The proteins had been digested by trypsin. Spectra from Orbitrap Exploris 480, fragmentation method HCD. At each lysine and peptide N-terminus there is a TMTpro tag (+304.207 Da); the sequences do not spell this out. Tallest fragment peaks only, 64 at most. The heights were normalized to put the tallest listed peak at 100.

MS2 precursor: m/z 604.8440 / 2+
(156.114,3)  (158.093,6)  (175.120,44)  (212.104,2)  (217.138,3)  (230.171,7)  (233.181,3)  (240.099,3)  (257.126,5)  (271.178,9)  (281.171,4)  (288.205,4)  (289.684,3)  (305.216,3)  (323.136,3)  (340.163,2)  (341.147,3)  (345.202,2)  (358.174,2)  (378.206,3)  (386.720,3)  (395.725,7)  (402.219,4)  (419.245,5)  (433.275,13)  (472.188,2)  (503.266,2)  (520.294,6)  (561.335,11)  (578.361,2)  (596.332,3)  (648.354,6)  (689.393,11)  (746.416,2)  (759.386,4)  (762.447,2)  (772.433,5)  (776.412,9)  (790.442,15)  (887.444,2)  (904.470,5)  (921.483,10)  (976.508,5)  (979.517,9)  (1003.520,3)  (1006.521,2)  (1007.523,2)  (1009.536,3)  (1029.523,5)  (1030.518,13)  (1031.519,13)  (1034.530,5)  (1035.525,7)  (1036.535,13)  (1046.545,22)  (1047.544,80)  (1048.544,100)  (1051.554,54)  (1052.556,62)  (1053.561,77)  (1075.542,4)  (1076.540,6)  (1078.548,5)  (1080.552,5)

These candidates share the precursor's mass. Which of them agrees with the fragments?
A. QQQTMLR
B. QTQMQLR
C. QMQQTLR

QQQTMLR, option A.

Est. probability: 99%
Marked peaks:
y1-NH3 158.093
y1 175.120
y2-NH3 271.178
y2 288.205
intact tag 305.216
internal QQT-H2O 340.163
internal QQT 358.174
y3-NH3 402.219
y3 419.245
b1 433.275
y4-NH3 503.266
y4 520.294
b2 561.335
precursor-NH3++ 596.332
y5 648.354
b3 689.393
y6-NH3 759.386
a4 762.447
b4-H2O 772.433
y6 776.412
b4 790.442
b5 921.483